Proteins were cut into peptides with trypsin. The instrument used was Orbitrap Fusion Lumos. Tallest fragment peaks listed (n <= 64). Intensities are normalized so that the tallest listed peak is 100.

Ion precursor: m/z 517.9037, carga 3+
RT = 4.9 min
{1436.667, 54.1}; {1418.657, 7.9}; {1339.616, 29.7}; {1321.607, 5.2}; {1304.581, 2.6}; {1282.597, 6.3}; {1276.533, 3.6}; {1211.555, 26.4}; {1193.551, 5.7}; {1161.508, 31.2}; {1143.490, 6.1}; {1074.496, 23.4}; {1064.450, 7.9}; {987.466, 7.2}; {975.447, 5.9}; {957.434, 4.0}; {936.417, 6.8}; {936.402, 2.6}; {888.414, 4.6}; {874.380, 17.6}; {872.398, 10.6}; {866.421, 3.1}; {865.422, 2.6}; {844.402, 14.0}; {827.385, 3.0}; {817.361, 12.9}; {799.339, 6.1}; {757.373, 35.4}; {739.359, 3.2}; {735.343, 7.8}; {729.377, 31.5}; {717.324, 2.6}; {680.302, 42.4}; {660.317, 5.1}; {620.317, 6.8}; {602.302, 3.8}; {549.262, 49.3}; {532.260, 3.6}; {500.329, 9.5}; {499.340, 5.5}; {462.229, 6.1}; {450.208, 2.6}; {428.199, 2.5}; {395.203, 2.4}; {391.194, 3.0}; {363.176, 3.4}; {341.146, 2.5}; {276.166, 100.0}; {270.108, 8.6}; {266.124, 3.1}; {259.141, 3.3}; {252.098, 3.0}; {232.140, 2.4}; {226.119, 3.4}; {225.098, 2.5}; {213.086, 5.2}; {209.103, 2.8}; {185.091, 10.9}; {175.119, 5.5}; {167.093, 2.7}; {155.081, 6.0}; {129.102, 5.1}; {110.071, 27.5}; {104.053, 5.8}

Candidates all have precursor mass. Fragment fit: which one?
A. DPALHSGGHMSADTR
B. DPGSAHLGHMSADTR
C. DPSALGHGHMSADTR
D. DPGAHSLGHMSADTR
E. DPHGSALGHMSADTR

Select D (DPGAHSLGHMSADTR).

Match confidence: 0.99
Matched peaks: 175.12 is y1+, 276.17 is y2+, 391.19 is y3+, 462.23 is y4+, 549.26 is y5+, 680.30 is y6+, 817.36 is y7+, 874.38 is y8+, 987.47 is y9+, 1074.50 is y10+, 1211.56 is y11+, 1282.60 is y12+, 1339.62 is y13+, 1436.67 is y14+, 213.09 is b2+, 270.11 is b3+, 341.15 is b4+, 735.34 is b8+, 872.40 is b9+, 1161.51 is b12+, 1276.53 is b13+, 259.14 is y2-NH3+, 1193.55 is y11-H2O+, 1321.61 is y13-H2O+, 1418.66 is y14-H2O+, 252.10 is b3-H2O+, 717.32 is b8-H2O+, 1143.49 is b12-H2O+, 185.09 is a2+, 844.40 is a9+, 155.08 is PG internal, 209.10 is AH internal, 225.10 is HS internal, 226.12 is PGA internal, 266.12 is GAH internal, 363.18 is PGAH internal, 395.20 is HSLG internal, 450.21 is PGAHS internal, 104.05 is immonium M, 110.07 is immonium H